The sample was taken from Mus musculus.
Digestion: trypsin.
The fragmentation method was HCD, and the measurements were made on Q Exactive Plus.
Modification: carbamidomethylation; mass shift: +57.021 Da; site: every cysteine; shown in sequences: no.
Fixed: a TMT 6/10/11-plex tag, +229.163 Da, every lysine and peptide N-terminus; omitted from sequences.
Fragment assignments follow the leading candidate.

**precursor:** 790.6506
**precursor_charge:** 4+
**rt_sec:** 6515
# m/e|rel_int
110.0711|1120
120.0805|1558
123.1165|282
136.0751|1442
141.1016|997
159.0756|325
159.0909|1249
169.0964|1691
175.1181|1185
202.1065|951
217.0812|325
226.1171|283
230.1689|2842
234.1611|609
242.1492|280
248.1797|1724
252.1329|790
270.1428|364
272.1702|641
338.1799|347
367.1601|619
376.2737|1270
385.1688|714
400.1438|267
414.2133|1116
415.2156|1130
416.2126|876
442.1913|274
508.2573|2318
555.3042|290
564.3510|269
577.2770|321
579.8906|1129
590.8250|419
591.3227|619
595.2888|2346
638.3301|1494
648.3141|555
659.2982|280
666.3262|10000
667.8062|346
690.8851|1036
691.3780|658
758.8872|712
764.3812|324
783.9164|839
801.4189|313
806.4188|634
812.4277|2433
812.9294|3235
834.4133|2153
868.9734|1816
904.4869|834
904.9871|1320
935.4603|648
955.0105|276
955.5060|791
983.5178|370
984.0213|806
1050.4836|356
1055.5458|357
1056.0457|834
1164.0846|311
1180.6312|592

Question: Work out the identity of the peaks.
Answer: 666.3262 (b4), 812.9294 (y11++ iso1), 230.1689 (tag ion), 812.4277 (y11++), 595.2888 (b3), 508.2573 (b2), 834.4133 (b6), 868.9734 (y12++), 169.0964 (internal AP), 638.3301 (a4), 136.0751 (imm. Y), 904.9871 (y13++ iso1), 159.0909 (imm. W), 175.1181 (y1), 690.8851 (y9++), 141.1016 (internal AP-CO), 783.9164 (y10++), 1056.0457 (y17++ iso1), 904.4869 (y13++), 984.0213 (y15++ iso1), 252.1329 (internal PAT-H2O), 385.1688 (internal PATD), 935.4603 (b7), 806.4188 (a6), 1180.6312 (y7), 648.3141 (b4-H2O), 590.8250 (y7++), 983.5178 (y15++), 270.1428 (internal PAT), 1055.5458 (y17++), 1050.4836 (b8), 338.1799 (y2), 159.0756 (internal SA), 217.0812 (internal TD), 577.2770 (b3-H2O), 555.3042 (y6++), 242.1492 (internal ALG), 955.0105 (y14++), 442.1913 (internal PATDG)

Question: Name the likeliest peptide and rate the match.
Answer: YDSAPATDGSGTALGWTVAWKNNYR
Estimated confidence: high

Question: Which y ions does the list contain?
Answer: y1, y2, y6, y7, y9, y10, y11, y12, y13, y14, y15 and y17.

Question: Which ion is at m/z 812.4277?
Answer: m/z 812.4277 is identified as y11++, representing the last 11 residues (GWTVAWKNNYR), charge 2+.

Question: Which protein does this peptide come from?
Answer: Streptavidin (P22629, Streptomyces avidinii), residues 84 to 108.

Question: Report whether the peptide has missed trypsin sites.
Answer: Yes: after K21 (1 in all).